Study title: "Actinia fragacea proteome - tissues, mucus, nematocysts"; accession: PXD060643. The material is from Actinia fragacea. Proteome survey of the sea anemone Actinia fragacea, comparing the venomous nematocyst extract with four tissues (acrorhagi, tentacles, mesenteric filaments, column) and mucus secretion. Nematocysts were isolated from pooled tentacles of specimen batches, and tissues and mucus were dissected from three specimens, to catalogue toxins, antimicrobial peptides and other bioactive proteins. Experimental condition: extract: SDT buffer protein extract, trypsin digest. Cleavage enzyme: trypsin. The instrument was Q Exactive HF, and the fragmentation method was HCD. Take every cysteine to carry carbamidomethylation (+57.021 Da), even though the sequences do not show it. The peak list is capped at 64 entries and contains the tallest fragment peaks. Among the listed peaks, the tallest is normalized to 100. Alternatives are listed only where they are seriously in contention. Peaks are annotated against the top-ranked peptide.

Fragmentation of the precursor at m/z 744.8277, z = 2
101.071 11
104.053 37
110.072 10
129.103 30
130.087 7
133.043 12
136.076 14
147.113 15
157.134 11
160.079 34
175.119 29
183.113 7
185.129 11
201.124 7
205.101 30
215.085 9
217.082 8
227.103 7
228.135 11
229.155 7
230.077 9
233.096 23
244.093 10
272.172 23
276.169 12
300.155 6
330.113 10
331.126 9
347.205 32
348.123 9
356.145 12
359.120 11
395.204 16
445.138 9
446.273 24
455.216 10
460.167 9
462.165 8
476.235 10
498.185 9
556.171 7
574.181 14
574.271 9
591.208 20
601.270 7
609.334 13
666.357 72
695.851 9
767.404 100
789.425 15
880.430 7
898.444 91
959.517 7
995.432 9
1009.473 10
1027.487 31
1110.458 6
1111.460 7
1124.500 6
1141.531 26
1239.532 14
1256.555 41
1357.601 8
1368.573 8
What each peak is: 175.119 -> y1, 276.169 -> y2, 347.205 -> y3, 446.273 -> y4, 609.334 -> y5, 666.357 -> y6, 767.404 -> y7, 898.444 -> y8, 1027.487 -> y9, 1141.531 -> y10, 1256.555 -> y11, 1357.601 -> y12, 233.096 -> b2, 348.123 -> b3, 462.165 -> b4, 591.208 -> b5, 880.430 -> y8-H2O, 1009.473 -> y9-H2O, 1124.500 -> y10-NH3, 1239.532 -> y11-NH3, 215.085 -> b2-H2O, 330.113 -> b3-H2O, 445.138 -> b4-NH3, 574.181 -> b5-NH3, 205.101 -> a2, 217.082 -> int TD, 230.077 -> int DN, 244.093 -> int NE, 331.126 -> int TDN, 359.120 -> int DNE, 460.167 -> int TDNE, 104.053 -> imm(M), 136.076 -> imm(Y)
Peptide call: MTDNEMTGYVATR
Assignment confidence: almost certain, 99%
PTMs: none | Theoretical neutral mass: 1487.6385 Da | Mass error: +1.6 ppm | Intensity explained: 68% | Bonds covered: 12 of 12